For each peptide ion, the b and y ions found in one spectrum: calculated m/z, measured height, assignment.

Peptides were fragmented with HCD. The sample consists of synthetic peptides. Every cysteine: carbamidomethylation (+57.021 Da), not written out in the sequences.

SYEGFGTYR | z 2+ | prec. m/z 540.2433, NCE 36
175.119	160	y1
251.103	270	b2
338.182	80	y2
380.145	20	b3
439.230	50	y3
496.251	360	y4
643.320	160	y5
700.341	919	y6
829.384	999	y7

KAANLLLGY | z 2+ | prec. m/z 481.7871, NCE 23
182.081	639	y1
239.103	929	y2
271.176	20	b3
306.197	80	b6^2
352.187	230	y3
362.739	70	b7^2
385.219	10	b4
391.250	90	b8^2
465.271	50	y4
498.303	130	b5
578.355	20	y5
611.388	490	b6
724.472	999	b7
781.493	679	b8

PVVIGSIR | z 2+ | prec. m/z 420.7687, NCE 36
175.119	270	y1
197.128	619	b2
288.203	40	y2
296.197	110	b3
375.235	30	y3
432.257	310	y4
545.341	500	y5
644.409	999	y6
743.477	350	y7

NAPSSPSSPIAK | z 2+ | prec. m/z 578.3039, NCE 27
147.113	10	y1
186.087	90	b2
218.150	10	y2
283.140	30	b3
350.205	10	y7^2
393.721	20	y8^2
428.287	20	y4
485.764	999	y10^2
521.282	40	y11^2
602.351	10	y6
699.404	190	y7
786.436	110	y8
873.468	100	y9
970.520	270	y10